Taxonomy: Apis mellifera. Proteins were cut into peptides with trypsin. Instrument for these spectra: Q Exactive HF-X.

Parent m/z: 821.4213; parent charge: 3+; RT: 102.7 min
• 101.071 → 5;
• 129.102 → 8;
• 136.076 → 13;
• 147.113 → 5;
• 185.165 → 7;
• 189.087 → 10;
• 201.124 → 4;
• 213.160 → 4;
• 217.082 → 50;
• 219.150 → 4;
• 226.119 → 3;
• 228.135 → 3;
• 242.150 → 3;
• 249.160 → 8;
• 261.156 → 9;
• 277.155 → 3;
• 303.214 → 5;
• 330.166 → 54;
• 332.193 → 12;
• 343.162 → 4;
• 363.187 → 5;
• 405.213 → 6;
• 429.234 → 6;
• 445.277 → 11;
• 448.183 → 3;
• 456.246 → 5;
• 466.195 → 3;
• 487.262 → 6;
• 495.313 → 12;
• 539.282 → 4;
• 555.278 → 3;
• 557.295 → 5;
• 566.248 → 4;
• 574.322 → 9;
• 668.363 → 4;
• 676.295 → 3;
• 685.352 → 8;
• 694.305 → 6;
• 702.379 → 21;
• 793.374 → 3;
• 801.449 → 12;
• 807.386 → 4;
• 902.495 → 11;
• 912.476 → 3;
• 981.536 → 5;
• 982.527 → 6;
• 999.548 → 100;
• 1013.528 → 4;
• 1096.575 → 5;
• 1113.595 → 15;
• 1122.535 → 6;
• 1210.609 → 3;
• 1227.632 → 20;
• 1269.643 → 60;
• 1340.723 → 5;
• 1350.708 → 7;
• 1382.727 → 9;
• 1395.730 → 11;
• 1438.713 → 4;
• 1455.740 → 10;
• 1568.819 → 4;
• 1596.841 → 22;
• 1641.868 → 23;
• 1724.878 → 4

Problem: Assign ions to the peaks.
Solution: Imm-Q at 101.071, y1-H2O at 129.102, Imm-Y at 136.076, y1 at 147.113, LV-CO internal at 185.165, a2 at 189.087, TV internal at 201.124, LV internal at 213.160, b2 at 217.082, IN internal at 228.135, YI-CO internal at 249.160, y2 at 261.156, YI internal at 277.155, b3 at 330.166, y3 at 332.193, DIN internal at 343.162, b4 at 429.234, y4 at 445.277, IDIN internal at 456.246, b6-H2O at 539.282, PTVQE internal at 555.278, b6 at 557.295, y5 at 574.322, PTVQEL internal at 668.363, y6-NH3 at 685.352, y6 at 702.379, y7 at 801.449, y8 at 902.495, y9-H2O at 981.536, y9-NH3 at 982.527, y9 at 999.548, y10-NH3 at 1096.575, y10 at 1113.595, b11 at 1122.535, y11-NH3 at 1210.609, y11 at 1227.632, y12 at 1340.723, y13-NH3 at 1438.713, y13 at 1455.740, y14 at 1568.819

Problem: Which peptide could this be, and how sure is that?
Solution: SELVGASSYIDINNPTVQELANK, probability 99%

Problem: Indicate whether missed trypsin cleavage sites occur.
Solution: Count: 0.